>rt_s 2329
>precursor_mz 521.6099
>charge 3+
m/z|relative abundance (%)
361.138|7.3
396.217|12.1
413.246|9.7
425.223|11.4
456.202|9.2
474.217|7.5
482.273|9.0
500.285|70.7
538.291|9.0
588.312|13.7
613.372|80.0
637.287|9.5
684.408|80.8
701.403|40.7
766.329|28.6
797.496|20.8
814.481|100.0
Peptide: LSDSAYEIALSH(ox)IK (0.55); alternatively anything else (0.45)
Measured neutral mass: 1561.808 Da
Peaks accounted for: 684.408 y(6), 613.372 y(5), 500.285 y(4), 766.329 b(7), 797.496 y(7), 413.246 y(3), 637.287 b(6), 482.273 y(4)-H2O, 474.217 b(5), 361.138 internal SDSA

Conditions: The analysed material came from Arabidopsis thaliana. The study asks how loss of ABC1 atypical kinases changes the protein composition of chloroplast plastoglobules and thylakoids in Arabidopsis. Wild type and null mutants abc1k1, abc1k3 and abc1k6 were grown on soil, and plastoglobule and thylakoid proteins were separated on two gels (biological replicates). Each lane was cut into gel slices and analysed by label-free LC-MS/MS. Sample details: strain: Col-0; time: 2.5 weeks growth; medium: soil, 16 hour photoperiod. Digestion was done with trypsin. The experiment used Q Exactive as its mass spectrometer.